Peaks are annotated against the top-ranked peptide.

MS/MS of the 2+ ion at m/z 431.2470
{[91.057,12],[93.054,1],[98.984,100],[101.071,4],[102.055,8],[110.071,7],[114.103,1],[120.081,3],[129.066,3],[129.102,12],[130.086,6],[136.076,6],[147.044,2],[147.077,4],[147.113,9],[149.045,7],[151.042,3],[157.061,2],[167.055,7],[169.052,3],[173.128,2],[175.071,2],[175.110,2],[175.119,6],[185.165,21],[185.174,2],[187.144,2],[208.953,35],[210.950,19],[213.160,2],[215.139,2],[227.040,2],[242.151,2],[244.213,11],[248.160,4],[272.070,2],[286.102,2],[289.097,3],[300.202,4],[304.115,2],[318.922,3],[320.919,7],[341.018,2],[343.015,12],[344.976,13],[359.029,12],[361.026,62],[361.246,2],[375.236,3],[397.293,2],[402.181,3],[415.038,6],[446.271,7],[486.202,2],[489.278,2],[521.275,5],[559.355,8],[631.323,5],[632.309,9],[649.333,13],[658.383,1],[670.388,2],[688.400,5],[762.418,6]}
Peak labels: 147.113 -> y1 | 248.160 -> y2 | 361.246 -> y3 | 521.275 -> y4 | 649.333 -> y5 | 762.418 -> y6 | 213.160 -> b2 | 129.102 -> y1-H2O | 130.086 -> y1-NH3 | 631.323 -> y5-H2O | 632.309 -> y5-NH3 | 185.165 -> a2 | 101.071 -> immonium Q
Proposed peptides:
1) VIQC(cam)ITK (99%)
Calculated mass: 860.4790 Da | Error: +0.5 ppm | Share of listed intensity explained: 19% | Cleavages seen: 6 of 6 | Observed mass: 860.479 Da | Order taken from the database: none
Looks chimeric with: SSELATVR (2+, m/z 431.74): 175.071 -> b2 | 175.119 -> y1 | 304.115 -> b3 | 375.236 -> y3 | 446.271 -> y4 | 559.355 -> y5 | 688.400 -> y6

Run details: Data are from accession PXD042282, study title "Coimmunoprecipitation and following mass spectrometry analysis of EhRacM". Sampled organism(s): Entamoeba histolytica HM-1:IMSS. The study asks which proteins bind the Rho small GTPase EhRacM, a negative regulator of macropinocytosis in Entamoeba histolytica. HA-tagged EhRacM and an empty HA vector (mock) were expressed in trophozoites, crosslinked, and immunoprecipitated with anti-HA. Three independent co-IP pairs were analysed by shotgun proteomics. Experimental condition: strain: HM-1:IMSS; material: trophozoites; genotype: HA-EhRacM overexpression; treatment: DSP crosslinking; medium: BIS medium; extract: anti-HA co-immunoprecipitation eluate. Protease: trypsin. The instrument used was Orbitrap Fusion Lumos.